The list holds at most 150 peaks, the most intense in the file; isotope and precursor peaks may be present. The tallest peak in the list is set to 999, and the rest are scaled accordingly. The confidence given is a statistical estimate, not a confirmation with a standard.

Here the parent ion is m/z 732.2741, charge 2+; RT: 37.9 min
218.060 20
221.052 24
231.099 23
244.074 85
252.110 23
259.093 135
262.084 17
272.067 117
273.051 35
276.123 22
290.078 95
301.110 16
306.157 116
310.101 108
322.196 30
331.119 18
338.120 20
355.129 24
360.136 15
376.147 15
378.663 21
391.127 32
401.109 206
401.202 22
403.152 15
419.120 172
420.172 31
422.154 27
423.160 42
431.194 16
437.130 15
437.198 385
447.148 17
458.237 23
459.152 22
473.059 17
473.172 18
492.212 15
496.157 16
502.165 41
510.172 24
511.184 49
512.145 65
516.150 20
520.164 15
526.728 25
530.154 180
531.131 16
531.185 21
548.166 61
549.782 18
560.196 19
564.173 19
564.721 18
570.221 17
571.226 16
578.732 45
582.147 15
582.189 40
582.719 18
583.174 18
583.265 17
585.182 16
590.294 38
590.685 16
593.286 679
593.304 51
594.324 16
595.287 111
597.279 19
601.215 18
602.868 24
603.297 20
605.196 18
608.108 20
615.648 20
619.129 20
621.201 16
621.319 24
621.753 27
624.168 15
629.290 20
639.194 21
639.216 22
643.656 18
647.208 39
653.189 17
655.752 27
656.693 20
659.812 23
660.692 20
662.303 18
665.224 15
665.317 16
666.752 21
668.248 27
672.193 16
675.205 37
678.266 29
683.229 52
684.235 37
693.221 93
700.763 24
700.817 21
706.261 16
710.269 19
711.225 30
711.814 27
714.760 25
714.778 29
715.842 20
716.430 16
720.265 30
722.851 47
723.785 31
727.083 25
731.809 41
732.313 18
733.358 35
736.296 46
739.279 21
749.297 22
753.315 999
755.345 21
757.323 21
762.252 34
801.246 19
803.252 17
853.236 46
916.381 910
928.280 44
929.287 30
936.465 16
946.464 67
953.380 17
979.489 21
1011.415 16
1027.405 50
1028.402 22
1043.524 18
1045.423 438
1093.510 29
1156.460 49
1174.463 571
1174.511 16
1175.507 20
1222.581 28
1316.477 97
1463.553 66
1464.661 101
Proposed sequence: EC(+57.02)EEYC(+57.02)GVMMR
Reliability: secure
Molecular formula: C57H90N16O21S4; Precursor mass error: -0.9 ppm; Precursor neutral mass: 1462.534 Da; Order not fixed by the main ion series: E1-C2, M10-R11
Fragment ions:
ion	m/z
y6	753.32
y7	916.38
y5	593.29
y9	1174.46
y8	1045.42
y3	437.20
b3-H2O	401.11
b4-H2O	530.15
b3	419.12
internal EE	259.09
b2-H2O	272.07
y2	306.16
y10-H2O	1316.48
b2	290.08
b5-H2O	693.22
b4	548.17
a5	683.23
y8-H2O	1027.41
y9-H2O	1156.46
b6-H2O	853.24
y6-NH3	736.30
y9-H2O++	578.73
b7	928.28
a5 13C	684.24
a3	391.13
y3-NH3	420.17
b7 13C	929.29
b5	711.23
internal EEY	422.15
internal EE-CO	231.10
y8-H2O 13C	1028.40
internal C(+57.02)G	218.06
a2	262.08
a4	520.16

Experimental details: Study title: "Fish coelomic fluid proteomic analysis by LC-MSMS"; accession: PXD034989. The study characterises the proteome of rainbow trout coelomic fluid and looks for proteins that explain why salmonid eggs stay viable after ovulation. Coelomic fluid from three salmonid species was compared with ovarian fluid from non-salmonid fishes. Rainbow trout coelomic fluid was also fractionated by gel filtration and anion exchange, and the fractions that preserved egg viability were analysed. Protease used: trypsin. Acquisition was done on timsTOF Pro.